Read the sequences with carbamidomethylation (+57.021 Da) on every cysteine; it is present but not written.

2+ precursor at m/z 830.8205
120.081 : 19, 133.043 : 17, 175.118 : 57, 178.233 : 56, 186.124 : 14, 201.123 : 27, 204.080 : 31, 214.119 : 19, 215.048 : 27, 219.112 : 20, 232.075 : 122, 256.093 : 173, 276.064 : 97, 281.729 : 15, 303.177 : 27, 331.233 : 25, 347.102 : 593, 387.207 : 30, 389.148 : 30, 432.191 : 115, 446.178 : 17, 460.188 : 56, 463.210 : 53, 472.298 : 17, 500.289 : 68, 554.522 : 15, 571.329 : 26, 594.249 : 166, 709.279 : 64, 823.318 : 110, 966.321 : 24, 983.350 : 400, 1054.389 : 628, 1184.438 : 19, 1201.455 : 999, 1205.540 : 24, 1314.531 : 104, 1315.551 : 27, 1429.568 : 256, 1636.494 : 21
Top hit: ACDIFACNDMCQR
Conf.: 99%
Could also be: none
Modifications: only the fixed ones
Elemental formula: C64H101N21O23S4
Calculated mass: 1659.6262 Da
Intensity explained: 87%
From protein: Tenascin-like isoform X1 (LOC113507201, A0A7E5WYC5)
Residues: 302-314
Observed mass: 1659.626 Da
Stretches of unproven order: A1-C2
Fragment assignments:
120.081 imm F
133.043 imm C(cam)
175.118 y1
204.080 a2
219.112 int. FA
232.075 b2
276.064 int. CD
303.177 y2
347.102 b3
389.148 int. CDI
432.191 a4
446.178 y3-NH3
460.188 b4
463.210 y3
594.249 y4
709.279 y5
823.318 y6
966.321 y7-NH3
983.350 y7
1054.389 y8
1184.438 y9-NH3
1201.455 y9
1314.531 y10
1429.568 y11

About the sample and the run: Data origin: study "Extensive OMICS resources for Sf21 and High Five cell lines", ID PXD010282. Species listed for the study: Spodoptera frugiperda and Trichoplusia ni. Cell pellets lysed by sonication in RapiGest, reduced/alkylated, TCA precipitated, LysC/trypsin digested, HLB desalted, offline high-pH RP fractionation into 10 pooled fractions; nanoLC-MS/MS DDA HCD on Orbitrap Fusion Lumos. Experimental condition: strain: High Five; material: cells; extract: tryptic peptides, high pH reversed-phase prefractionated; method: MaxQuant Andromeda peak list, HCD FTMS. The proteins had been digested by trypsin. Note that fragments of known charge are reported as if singly charged.